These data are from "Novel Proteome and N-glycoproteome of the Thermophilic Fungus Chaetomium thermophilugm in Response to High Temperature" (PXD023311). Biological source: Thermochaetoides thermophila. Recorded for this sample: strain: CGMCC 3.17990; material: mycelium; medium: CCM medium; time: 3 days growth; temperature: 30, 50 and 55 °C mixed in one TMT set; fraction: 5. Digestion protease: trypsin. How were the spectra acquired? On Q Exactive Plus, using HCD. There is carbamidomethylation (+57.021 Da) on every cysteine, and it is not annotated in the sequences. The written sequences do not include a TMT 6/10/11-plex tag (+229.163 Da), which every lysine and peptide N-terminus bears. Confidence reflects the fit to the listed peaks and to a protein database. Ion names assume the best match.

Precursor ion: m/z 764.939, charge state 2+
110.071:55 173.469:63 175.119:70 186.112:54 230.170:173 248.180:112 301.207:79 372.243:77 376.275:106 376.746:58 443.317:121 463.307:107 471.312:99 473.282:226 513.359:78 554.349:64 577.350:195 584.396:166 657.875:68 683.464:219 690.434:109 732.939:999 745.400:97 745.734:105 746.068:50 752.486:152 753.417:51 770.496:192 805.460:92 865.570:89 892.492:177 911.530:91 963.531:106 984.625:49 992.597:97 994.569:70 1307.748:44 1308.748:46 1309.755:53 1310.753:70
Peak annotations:
175.119	y_1 +R
473.282	y_4 +LGQ
911.530	y_8
301.207	b_1 +A
372.243	b_2 +A
471.312	b_3 +V
994.569	y_9-CH4SO
554.349	b_4-CH4SO
992.597	b_8-CH4SO
443.317	a_3
732.939	parent-CH4SO++
230.170	whole tag
Match: AAVM[+15.9949]PLLDLGQR
P(correct): 99%
Runners-up: none in contention
Molecular formula: C64[13C]4H118N17[15N]O19S
Theoretical neutral mass: 1527.8646 Da
Matched intensity: 44%
Protein: Uncharacterized protein (CTHT_0052320, G0SDM6)
Precursor neutral mass: 1527.863 Da